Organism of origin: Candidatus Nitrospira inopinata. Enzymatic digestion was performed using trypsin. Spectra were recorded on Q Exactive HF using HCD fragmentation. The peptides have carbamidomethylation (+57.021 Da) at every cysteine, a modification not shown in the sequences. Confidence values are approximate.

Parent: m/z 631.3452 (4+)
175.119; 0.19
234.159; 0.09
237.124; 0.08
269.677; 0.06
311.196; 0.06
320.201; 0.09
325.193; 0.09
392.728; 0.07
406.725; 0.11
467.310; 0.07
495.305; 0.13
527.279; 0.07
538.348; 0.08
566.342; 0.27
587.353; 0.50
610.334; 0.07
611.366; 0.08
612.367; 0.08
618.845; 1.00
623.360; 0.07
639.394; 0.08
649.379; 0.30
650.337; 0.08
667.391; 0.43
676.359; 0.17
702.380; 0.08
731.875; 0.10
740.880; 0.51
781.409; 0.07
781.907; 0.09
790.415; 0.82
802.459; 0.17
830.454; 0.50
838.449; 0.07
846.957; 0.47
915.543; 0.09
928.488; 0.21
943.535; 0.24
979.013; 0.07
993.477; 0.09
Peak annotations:
175.119  y1 +R
587.353  y5
702.380  y6 +D
618.845  y10^2
676.359  y11^2 +D
740.880  y12^2 +E
846.957  y14^2 +LV
928.488  y15^2 +Y
979.013  y16^2 +T
495.305  b5
566.342  b6 +A
667.391  b7 +T
830.454  b8 +Y
943.535  b9 +L
790.415  b14^2
527.279  b14^3
610.334  y10-NH3^2
731.875  y12-H2O^2
838.449  y14-NH3^2
649.379  b7-H2O
325.193  b7-H2O^2
406.725  b8-H2O^2
781.907  b14-NH3^2
467.310  a5
538.348  a6
639.394  a7
802.459  a8
915.543  a9
Proposed peptides:
- ARGPIATYLVEDHRQLDGLLER, 0.99
Molecular formula: C110H180N34O34
Precursor error: +4.6 ppm
Matched intensity: 88%
Bond coverage: 12 of 21
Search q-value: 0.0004
Protein's organism: Candidatus Nitrospira
Stretches of unproven order: A1-I5, H13-R14, Q15-L16, G18-E21